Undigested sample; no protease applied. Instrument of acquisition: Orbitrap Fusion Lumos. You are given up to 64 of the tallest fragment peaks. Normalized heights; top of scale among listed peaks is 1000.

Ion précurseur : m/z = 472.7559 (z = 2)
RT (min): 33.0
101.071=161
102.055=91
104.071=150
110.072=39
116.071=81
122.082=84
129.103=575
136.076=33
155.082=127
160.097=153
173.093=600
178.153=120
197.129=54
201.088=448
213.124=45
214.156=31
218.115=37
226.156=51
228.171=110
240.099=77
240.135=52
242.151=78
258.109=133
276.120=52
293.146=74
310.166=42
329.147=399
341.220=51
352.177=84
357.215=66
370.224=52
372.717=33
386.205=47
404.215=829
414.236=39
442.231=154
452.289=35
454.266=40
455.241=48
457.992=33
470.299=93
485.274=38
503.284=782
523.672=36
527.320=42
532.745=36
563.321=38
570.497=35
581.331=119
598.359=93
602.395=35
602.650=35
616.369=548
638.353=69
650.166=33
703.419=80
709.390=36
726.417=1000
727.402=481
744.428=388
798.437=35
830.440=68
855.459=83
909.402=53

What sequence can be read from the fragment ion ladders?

Precursor m/z 472.7559 at 2+ works out to 943.497 Da neutral mass.

y ions read from the C-terminal end; the starting point is water plus a proton (19.018):
y? 276.120: +257.102 = tentatively A + W, or E + Q, order unknown
y? 404.215: +128.095 = K
y? 503.284: +99.069 = V
y? 616.369: +113.085 = L/I
y? 744.428: +128.059 = Q
How far from the last y ion to MH+? 200.08 = tentatively A + E, or C + P, order unknown

b series | from N-terminus | start H+ (1.007):
b2 201.088: +200.081 = tentatively A + E, or C + P, order unknown
b3 329.147: +128.059 = Q
b4 442.231: +113.084 = L/I
b? 798.437: +356.206 = an unresolved gap
b? 855.459: +57.022 = G
Between the last b ion and the whole peptide (MH+ - H2O): 71.03 = A

Joining the ladders at b 798.437 and y 276.120: 129.05 = E

That gives <200.081>QLVKEGA; these steps do not settle the rest. Any L could be I.

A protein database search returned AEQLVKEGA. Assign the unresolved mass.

200.081 = AE (calculated 200.080)
Total: 943.497 Da calculated, 943.497 Da from the precursor.

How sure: secure, 99%
Explained peaks: 101.071 imm(Q) | 102.055 imm(E) | 173.093 a2 | 201.088 b2 | 214.156 QL-CO internal | 228.171 VK internal | 242.151 QL internal | 258.109 y3-H2O | 276.120 y3 | 329.147 b3 | 341.220 QLV internal | 357.215 VKE internal | 372.717 y7^2+ | 386.205 y4-H2O | 404.215 y4 | 414.236 a4 | 442.231 b4 | 470.299 LVKE internal | 485.274 y5-H2O | 503.284 y5 | 598.359 y6-H2O | 616.369 y6 | 726.417 y7-H2O | 727.402 y7-NH3 | 744.428 y7 | 798.437 b7 | 855.459 b8